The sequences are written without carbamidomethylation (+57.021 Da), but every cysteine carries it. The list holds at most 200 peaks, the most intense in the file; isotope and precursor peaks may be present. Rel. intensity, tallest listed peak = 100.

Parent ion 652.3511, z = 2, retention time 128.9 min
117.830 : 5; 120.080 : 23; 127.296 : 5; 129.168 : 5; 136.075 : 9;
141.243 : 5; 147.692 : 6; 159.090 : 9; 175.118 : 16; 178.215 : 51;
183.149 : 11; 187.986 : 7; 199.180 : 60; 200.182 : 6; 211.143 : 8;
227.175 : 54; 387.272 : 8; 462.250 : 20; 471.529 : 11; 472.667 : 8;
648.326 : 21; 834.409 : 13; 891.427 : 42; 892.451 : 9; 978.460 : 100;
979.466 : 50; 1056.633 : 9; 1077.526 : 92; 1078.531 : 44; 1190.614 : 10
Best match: LLVSGWWGMVR (99%)
PTMs: none
Theoretical neutral mass: 1302.6907 Da
Precursor mass error: -2.3 ppm
Share of listed intensity explained: 75%
Backbone bonds with an ion: 8 of 10
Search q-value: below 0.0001
Protein match: Delta(14)-sterol reductase TM7SF2 (TM7SF2, O76062)
Precursor neutral mass: 1302.688 Da
Stretches of unproven order: G8-V10
Peak annotations: imm(W) = 159.090 | y_1 = 175.118 | a_2 = 199.180 | a_2 iso1 = 200.182 | b_2 = 227.175 | y_4 = 462.250 | y_5 = 648.326 | y_6 = 834.409 | y_7 = 891.427 | y_8 = 978.460 | y_8 iso1 = 979.466 | y_9 = 1077.526 | y_9 iso1 = 1078.531 | y_10 = 1190.614

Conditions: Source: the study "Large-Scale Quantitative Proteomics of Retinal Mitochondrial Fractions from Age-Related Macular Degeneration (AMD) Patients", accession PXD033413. Sampled organism(s): Homo sapiens. Digestion: trypsin. The mass spectrometer was Orbitrap Fusion Lumos.